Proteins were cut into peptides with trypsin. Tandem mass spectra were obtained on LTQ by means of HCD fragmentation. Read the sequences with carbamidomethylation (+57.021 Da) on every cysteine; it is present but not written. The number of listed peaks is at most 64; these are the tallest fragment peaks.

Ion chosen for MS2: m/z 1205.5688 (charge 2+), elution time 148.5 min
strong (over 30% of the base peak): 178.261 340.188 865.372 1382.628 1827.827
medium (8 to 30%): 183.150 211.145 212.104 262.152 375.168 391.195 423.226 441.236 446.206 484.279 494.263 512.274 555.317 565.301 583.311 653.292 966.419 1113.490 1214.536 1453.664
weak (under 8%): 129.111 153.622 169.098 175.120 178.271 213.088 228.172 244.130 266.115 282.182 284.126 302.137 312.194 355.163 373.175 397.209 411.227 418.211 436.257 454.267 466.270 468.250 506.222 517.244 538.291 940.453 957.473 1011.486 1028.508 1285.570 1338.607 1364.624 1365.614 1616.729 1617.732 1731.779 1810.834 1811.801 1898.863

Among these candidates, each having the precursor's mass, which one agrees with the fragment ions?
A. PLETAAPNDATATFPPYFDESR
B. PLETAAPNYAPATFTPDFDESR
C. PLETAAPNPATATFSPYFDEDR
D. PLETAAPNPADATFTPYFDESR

B, namely PLETAAPNYAPATFTPDFDESR.

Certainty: 99%
Peak identities: y1 (175.120) | y2 (262.152) | y3 (391.195) | y4 (506.222) | y5 (653.292) | y7 (865.372) | y8 (966.419) | y9 (1113.490) | y10 (1214.536) | y11 (1285.570) | y12 (1382.628) | y13 (1453.664) | y14 (1616.729) | y16 (1827.827) | y17 (1898.863) | b2 (211.145) | b3 (340.188) | b4 (441.236) | b5 (512.274) | b6 (583.311) | b9 (957.473) | b10 (1028.508) | y12-H2O (1364.624) | y12-NH3 (1365.614) | b4-H2O (423.226) | b5-H2O (494.263) | b6-H2O (565.301) | b9-NH3 (940.453) | b10-NH3 (1011.486) | a2 (183.150) | a3 (312.194) | a5 (484.279) | a6 (555.317) | internal-AP (169.098) | internal-PN (212.104) | internal-PD (213.088) | internal-TAA (244.130) | internal-ETA-H2O (284.126) | internal-ETA (302.137) | internal-ETAA (373.175) | internal-PNY (375.168) | internal-APNY (446.206) | y14 iso1 (1617.732)